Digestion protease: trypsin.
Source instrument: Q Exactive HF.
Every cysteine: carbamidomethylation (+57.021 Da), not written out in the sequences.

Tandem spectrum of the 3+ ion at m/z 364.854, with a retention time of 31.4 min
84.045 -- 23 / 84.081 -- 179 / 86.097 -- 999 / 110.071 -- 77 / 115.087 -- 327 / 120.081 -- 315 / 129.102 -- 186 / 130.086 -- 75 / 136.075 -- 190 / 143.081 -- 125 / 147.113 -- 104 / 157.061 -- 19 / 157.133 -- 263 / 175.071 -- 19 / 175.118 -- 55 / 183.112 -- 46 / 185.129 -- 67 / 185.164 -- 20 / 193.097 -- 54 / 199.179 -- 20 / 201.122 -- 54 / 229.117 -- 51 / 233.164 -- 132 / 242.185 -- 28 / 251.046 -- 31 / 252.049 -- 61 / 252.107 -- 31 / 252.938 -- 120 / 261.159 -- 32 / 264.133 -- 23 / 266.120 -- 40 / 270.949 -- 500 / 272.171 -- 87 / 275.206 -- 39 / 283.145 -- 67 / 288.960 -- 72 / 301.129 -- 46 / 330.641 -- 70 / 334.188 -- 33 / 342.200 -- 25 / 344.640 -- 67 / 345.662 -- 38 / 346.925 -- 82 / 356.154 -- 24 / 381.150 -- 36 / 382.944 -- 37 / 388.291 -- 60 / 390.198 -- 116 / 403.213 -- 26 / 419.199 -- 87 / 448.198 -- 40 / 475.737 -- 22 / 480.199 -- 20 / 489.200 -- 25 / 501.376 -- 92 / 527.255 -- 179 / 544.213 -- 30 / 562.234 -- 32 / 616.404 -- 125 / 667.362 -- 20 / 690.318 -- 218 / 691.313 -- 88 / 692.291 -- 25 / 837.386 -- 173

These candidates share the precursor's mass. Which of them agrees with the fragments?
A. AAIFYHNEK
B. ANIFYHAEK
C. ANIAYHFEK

A (AAIFYHNEK). Tally of matched b and y ions: 10 for A, 1 for B and 1 for C.

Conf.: 0.99
Interpreted peaks: 147.113 = y1; 390.198 = y3; 527.255 = y4; 264.133 = y4++; 690.318 = y5; 345.662 = y5++; 837.386 = y6; 419.199 = y6++; 475.737 = y7++; 143.081 = b2; 129.102 = y1-H2O; 130.086 = y1-NH3; 115.087 = a2; 157.133 = int AI-CO; 185.129 = int AI; 233.164 = int IF-CO; 252.107 = int HN; 261.159 = int IF; 301.129 = int YH; 381.150 = int HNE; 448.198 = int FYH; 544.213 = int YHNE; 84.045 = immonium E-H2O; 84.081 = immonium K-NH3; 86.097 = immonium L/I; 110.071 = immonium H; 120.081 = immonium F; 136.075 = immonium Y